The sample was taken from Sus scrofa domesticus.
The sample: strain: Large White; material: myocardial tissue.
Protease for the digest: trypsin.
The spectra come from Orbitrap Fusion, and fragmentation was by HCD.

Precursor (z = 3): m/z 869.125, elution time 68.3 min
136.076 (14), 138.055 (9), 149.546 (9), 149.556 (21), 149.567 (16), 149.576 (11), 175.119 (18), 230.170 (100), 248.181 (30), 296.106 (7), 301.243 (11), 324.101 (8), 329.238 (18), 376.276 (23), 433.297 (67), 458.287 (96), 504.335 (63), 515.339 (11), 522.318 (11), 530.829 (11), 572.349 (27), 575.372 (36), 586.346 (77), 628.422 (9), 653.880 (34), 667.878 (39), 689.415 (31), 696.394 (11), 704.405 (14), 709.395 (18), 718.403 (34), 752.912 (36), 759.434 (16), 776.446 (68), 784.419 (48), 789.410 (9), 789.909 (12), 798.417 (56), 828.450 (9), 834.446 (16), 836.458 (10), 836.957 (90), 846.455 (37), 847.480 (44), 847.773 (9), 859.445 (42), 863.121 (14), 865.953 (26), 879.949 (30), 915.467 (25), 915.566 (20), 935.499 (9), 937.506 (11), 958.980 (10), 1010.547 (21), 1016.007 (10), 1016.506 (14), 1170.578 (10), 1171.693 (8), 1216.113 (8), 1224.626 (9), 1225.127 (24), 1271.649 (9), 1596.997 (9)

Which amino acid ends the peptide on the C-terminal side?
Residue: lysine (K).

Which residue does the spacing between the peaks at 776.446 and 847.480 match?
The separation is 71.034, consistent with alanine (A) at residue mass 71.037.

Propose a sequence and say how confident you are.
1. [+229.1629]-VGK[+229.1629]GDAGQYTC[+57.0215]YASNAAGK[+229.1629] - 99%

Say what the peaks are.
136.076 [immonium Y], 230.170 [tag ion], 296.106 [internal C[+57.0215]Y-28], 301.243 [a1], 324.101 [internal C[+57.0215]Y], 329.238 [b1], 376.276 [y1], 433.297 [y2], 458.287 [b5(2+)], 504.335 [y3], 522.318 [b7(2+)], 575.372 [y4], 586.346 [b8(2+)], 667.878 [b9(2+)], 689.415 [y5], 709.395 [b10-18(2+)], 718.403 [b10(2+)], 776.446 [y6], 789.410 [b11-18(2+)], 789.909 [b11-17(2+)], 798.417 [b11(2+)], 847.480 [y7], 863.121 [parent-18(3+)], 879.949 [b12(2+)], 915.467 [b13(2+)], 915.566 [b5], 958.980 [b14(2+)], 1010.547 [y8], 1016.007 [b15(2+)], 1016.506 [b15(2+) M+1], 1170.578 [y9], 1171.693 [b8]

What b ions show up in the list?
b1, b5, b7, b8, b9, b10, b11, b12, b13, b14 and b15.

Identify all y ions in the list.
y1, y2, y3, y4, y5, y6, y7, y8 and y9.

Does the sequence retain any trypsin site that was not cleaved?
No cut occurred after K3, so the count is 1.